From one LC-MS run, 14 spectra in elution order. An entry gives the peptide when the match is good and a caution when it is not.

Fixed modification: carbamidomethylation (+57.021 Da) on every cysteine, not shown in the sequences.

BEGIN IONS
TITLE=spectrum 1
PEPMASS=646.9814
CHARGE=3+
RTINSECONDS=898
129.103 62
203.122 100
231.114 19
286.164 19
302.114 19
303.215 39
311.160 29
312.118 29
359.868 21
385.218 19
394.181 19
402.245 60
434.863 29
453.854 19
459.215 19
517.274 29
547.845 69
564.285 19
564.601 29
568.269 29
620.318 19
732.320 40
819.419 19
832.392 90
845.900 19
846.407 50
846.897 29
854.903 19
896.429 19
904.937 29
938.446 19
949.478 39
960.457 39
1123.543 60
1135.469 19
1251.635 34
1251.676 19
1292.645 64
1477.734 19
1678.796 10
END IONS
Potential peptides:
  MVQEAEKYKAEDDVQR, 0.90
Residues the ladder does not order: M1-V2, Q3-E6, A10-D12, V14-R16
Identified fragments: a2 (203.12); y7 (832.39); y3 (402.25); y9 (1123.54); y14-NH3++ (846.41); y8 (960.46); y10 (1251.64); y4 (517.27); b2 (231.11); y3-NH3 (385.22); y14-H2O++ (845.90); y14++ (854.90)

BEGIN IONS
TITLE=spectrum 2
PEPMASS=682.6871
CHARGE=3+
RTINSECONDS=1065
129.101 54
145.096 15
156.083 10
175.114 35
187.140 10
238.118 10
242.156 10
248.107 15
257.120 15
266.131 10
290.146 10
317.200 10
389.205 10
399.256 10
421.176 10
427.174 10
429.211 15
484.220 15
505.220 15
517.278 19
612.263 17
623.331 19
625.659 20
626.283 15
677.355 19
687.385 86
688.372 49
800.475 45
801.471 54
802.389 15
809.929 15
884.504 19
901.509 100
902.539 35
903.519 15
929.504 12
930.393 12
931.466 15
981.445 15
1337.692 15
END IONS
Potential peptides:
  ATQQKEDESKTLGLQVDR, 0.90
Residues the ladder does not order: A1-Q4, K5-K10, G13-L14, Q15-V16, D17-R18
Identified fragments: y8 (901.51); y6 (687.39); y7 (800.48); y4 (517.28); y8-NH3 (884.50); a2 (145.10); b4 (429.21); y2 (290.15)

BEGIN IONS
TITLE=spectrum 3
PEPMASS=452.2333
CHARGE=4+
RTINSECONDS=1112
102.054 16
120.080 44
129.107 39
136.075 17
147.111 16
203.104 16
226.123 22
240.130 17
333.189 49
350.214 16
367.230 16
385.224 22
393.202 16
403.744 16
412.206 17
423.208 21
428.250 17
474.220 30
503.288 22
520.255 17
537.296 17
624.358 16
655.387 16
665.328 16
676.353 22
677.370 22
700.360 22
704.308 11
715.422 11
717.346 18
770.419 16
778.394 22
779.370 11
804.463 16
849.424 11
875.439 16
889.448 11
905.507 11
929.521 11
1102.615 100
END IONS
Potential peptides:
  TEKDTEPIRAAGGFSAR, 0.90
Residues the ladder does not order: T1-D4, T5-E6, I8-A10, A11-F14, S15-R17
Identified fragments: y11 (1102.62); y3 (333.19); imm F (120.08); b4 (474.22); y10++ (503.29); y5-NH3 (520.26); imm E (102.05); a2 (203.10); y7 (665.33); y9-NH3 (875.44); b6 (704.31)

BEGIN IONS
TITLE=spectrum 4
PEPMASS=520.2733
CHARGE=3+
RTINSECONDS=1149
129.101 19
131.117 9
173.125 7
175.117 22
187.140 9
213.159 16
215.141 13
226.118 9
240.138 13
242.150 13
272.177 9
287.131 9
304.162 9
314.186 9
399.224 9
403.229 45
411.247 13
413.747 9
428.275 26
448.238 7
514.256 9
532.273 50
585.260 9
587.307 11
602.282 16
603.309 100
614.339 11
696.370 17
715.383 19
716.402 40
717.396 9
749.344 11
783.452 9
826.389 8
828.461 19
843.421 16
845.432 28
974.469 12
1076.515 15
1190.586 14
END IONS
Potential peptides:
  LQKNTEELAEVER, 0.99
Residues the ladder does not order: L1-Q2, K3-T5
Identified fragments: y5 (603.31); y4 (532.27); y3 (403.23); y6 (716.40); y7 (845.43); y1 (175.12); b6-H2O (696.37); b7 (843.42); b2 (242.15); y8 (974.47); y2-NH3 (287.13); y4-H2O (514.26); y2 (304.16); b7-NH3 (826.39)

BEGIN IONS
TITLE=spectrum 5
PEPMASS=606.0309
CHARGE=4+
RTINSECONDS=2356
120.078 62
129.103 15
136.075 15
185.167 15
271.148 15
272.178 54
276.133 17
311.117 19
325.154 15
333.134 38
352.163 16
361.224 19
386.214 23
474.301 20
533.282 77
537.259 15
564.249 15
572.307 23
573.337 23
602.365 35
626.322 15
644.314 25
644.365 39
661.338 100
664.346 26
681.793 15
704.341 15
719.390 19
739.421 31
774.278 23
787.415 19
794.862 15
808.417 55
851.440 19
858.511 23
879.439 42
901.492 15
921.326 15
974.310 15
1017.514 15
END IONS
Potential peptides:
  AGKEVSFNPEDDDYDHQLSVR, 0.90
Residues the ladder does not order: A1-S6, F7-N8, P9-E10, Y14-D15, S19-R21
Identified fragments: b3-H2O++ (120.08); y5 (602.37); y6 (739.42); b6 (572.31); y4 (474.30); y3 (361.22); y8 (1017.51); y11++ (681.79); y13++ (794.86); imm Y (136.08)

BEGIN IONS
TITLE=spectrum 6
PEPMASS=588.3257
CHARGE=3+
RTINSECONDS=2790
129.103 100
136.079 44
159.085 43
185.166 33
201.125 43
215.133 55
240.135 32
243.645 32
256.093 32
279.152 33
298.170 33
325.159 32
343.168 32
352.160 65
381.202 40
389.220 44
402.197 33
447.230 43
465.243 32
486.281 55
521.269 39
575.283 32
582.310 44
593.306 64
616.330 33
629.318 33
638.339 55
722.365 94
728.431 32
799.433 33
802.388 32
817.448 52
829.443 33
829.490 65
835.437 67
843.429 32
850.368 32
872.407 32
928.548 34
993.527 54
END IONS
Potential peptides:
  VDHIQEIVTGNPTVIK, 0.90
Residues the ladder does not order: V1-H3, E6-I7, G10-K16
Identified fragments: y1-H2O (129.10); b7 (835.44); b3 (352.16); y8 (829.49); b5 (593.31); b4-H2O (447.23); y9 (928.55); b5-H2O (575.28); b4 (465.24); y7 (728.43)

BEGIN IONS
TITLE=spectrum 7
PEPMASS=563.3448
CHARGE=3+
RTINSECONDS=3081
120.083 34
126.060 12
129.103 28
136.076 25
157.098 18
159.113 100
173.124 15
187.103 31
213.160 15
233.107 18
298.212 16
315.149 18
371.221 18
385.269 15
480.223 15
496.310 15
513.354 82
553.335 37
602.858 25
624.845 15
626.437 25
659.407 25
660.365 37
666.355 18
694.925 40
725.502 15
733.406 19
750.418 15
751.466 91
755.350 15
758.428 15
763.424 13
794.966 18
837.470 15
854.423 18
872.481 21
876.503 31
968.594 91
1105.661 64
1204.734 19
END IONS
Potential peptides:
  SVLAIVHNEVIPLRK, 0.99
Residues the ladder does not order: S1-V2, N8-E9, P12-K15
Identified fragments: a2 (159.11); y13++ (751.47); y8 (968.59); y4 (513.35); y9 (1105.66); y12++ (694.93); y9++ (553.34); y1-H2O (129.10); y5 (626.44); y11++ (659.41); y10++ (602.86); y10 (1204.73); internal-LAI (298.21); internal-VL (213.16); y6 (725.50); internal-VHNE (480.22)

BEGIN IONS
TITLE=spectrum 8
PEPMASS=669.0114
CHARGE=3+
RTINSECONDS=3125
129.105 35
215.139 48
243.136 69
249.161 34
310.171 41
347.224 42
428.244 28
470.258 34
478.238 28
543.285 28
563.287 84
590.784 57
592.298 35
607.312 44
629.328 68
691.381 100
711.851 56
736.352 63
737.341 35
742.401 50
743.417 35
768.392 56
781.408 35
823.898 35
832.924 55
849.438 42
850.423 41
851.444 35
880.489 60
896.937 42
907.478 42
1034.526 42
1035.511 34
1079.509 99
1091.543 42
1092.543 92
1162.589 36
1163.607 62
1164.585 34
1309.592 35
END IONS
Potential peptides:
  VLQEILETGDTDKPSGFR, 0.99
Residues the ladder does not order: V1-L2, G9-D10, T11-D12, P14-R18
Identified fragments: y6 (691.38); y10 (1079.51); y5 (563.29); y11++ (590.78); y13++ (711.85); y14++ (768.39); y15++ (832.92); y8 (907.48); y16++ (896.94); y15-H2O++ (823.90); y12 (1309.59); b4 (470.26)

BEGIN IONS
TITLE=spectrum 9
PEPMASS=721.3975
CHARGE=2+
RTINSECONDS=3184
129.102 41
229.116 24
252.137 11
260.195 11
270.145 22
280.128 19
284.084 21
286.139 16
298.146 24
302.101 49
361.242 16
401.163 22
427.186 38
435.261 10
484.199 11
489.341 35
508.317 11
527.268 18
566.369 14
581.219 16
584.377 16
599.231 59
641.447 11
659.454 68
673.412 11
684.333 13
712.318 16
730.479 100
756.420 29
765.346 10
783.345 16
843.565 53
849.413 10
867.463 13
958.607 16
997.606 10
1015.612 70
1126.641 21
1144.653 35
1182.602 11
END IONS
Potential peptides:
  [-17.0265]-QSVEGDIAGLKTLK, 0.99
Residues the ladder does not order: Q1-V3, G9-L10, L13-K14
Identified fragments: y7 (730.48); y10 (1015.61); y6 (659.45); b6 (599.23); y8 (843.57); internal-EGD (302.10); y1-H2O (129.10); b4 (427.19); y4 (489.34); y11 (1144.65); internal-VE (229.12); a3 (270.15); y11-H2O (1126.64); b3-H2O (280.13); b8 (783.35); y3 (361.24); y9 (958.61); b6-H2O (581.22); b7 (712.32); internal-VEG (286.14); y10++ (508.32); y2 (260.20); b5 (484.20); y6-H2O (641.45); b12 (1182.60); b8-H2O (765.35); y10-H2O (997.61)

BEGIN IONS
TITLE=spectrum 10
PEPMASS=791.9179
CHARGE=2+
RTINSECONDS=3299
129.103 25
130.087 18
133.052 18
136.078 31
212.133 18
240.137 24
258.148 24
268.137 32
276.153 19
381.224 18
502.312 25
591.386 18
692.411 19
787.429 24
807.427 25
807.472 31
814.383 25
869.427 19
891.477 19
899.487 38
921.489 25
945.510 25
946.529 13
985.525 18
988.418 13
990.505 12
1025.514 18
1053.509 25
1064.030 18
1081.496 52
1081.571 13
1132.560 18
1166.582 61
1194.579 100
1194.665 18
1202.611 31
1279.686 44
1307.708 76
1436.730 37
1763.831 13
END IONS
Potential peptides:
  [-17.0265]-QRIPLTDNCLIEK, 0.99
Residues the ladder does not order: Q1-R2, P4-T6
Identified fragments: b10 (1194.58); b9 (1081.50); b12 (1436.73); b2 (268.14); y10 (1202.61); a9 (1053.51); y4 (502.31); b8 (921.49); b7 (807.43); y2-H2O (258.15); y2 (276.15); b6 (692.41); b3 (381.22); y1-NH3 (130.09)

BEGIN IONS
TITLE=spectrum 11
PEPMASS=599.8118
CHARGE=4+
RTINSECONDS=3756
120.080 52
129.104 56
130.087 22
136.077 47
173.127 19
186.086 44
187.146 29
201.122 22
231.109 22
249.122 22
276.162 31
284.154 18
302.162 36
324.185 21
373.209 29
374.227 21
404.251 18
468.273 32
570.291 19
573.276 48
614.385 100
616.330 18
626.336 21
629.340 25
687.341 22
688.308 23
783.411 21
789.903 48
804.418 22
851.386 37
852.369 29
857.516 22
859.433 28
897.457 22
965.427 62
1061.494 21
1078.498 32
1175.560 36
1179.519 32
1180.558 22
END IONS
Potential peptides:
  GQAFTVTINYDGRPFDPLKEK, 0.60
Identified fragments: y5 (614.39); imm F (120.08); y13++ (789.90); imm Y (136.08); b2 (186.09); y1-NH3 (130.09); b7-H2O (687.34); internal-PFDPL (570.29); y3 (404.25)

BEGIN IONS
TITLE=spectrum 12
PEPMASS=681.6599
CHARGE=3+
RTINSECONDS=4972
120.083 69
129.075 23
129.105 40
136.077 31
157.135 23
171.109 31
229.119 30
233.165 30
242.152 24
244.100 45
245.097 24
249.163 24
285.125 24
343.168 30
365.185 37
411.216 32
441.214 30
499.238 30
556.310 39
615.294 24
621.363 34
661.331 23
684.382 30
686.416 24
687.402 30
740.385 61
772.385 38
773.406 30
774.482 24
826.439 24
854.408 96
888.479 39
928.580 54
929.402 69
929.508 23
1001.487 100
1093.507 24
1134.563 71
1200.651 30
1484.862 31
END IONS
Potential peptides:
  GVFHGIENFINEASYMSK, 0.90
Residues the ladder does not order: G1-E7, N11-Y15, M16-K18
Identified fragments: b9 (1001.49); b8 (854.41); imm F (120.08); y8 (929.40); b7 (740.39); y3 (365.19); imm Y (136.08)

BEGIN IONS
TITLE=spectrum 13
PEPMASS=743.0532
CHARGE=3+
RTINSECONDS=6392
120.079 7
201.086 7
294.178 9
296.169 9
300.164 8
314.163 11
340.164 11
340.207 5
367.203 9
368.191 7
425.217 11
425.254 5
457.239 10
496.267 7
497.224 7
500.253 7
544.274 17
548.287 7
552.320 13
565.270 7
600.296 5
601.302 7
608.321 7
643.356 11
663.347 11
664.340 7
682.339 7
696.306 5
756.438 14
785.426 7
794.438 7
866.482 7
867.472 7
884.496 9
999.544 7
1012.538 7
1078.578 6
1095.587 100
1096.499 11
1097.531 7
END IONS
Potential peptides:
  [-17.0265]-QAALLCVKEVQSARIESEGR, 0.45
  DVAGSRPLPQGHAHMKEALGR, 0.05
More than one sequence is compatible with the scan.
Identified fragments (first sequence): b10 (1095.59); b4 (367.20); b8 (867.47); y14++ (794.44); b10++ (548.29); y14-H2O++ (785.43); b10-NH3 (1078.58)

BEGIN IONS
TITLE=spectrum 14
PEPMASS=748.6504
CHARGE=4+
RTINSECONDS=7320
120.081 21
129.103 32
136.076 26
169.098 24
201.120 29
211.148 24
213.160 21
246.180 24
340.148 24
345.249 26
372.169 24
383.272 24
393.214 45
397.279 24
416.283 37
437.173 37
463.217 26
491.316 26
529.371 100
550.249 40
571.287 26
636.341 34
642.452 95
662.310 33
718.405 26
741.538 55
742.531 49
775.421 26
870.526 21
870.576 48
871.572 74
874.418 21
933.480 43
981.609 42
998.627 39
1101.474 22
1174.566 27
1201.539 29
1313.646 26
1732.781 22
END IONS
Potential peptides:
  ISGYEIEESIQRETSGTLQEVLLAVVK, 0.65
  LSGYEIEESIQRETSGTLQEVLLAVVK, 0.25
Leucine and isoleucine cannot be told apart here.
Identified fragments (first sequence): y5 (529.37); y6 (642.45); y8 (870.58); y9-NH3 (981.61); b5 (550.25); y9 (998.63); y4 (416.28); y1-H2O (129.10); b2 (201.12); imm Y (136.08); y3 (345.25); internal-GYEI (463.22); y2 (246.18); internal-VLLA (397.28)

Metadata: This sample is of Cyprinus carpio origin. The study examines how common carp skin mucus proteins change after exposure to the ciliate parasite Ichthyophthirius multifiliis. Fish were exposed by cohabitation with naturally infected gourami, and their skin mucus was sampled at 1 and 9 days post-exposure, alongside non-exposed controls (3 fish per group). The sample: material: skin mucus; treatment: Ichthyophthirius multifiliis exposure by cohabitation; time: 9 days post-exposure; group: exposed 9 days. The peptides result from digestion with trypsin. Note that the instrument was TripleTOF 5600.